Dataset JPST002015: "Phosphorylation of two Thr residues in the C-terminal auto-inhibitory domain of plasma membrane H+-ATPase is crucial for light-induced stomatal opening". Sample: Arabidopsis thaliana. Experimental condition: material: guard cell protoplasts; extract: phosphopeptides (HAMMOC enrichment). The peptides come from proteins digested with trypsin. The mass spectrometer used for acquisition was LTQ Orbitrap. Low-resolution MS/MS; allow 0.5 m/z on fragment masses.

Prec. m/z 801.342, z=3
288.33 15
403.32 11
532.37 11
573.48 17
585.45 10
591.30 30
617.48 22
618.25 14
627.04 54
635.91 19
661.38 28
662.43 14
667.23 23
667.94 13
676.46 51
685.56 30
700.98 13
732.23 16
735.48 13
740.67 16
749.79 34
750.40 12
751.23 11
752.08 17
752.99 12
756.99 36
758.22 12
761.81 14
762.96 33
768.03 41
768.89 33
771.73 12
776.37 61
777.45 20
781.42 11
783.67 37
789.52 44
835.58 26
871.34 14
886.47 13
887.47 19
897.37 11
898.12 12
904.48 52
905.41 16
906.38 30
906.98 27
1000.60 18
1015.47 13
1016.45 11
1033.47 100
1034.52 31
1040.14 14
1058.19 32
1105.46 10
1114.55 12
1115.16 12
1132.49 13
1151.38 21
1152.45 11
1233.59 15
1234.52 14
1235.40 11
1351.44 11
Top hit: ESFARPS(+79.97)NAETVEQDEEDLR (likely) / ES(+79.97)FARPSNAETVEQDEEDLR (unlikely)
These differ only in where the modification sits.
Neutral mass: 2401.004 Da
Ion assignments for the leading candidate:
y2: 288.33
y3: 403.32
y4: 532.37
b10++: 585.45
b5: 591.30
y10++: 617.48
b11++: 635.91
y5: 661.38
y5 iso1: 662.43
b12-H2O++: 676.46
b12++: 685.56
b13-H3PO4++: 700.98
b13++: 749.79
y6: 776.37
y6 iso1: 777.45
b15++ or b8-H3PO4: 871.34
y7: 904.48
y7 iso1: 905.41
y15++: 906.38
b17++: 1000.60
y8-H2O: 1015.47
y8: 1033.47
y8 iso1: 1034.52
b18++: 1058.19
b19-H2O++: 1105.46
b19++ or y9-H2O: 1114.55
y9: 1132.49
y10: 1233.59
y10 iso1: 1234.52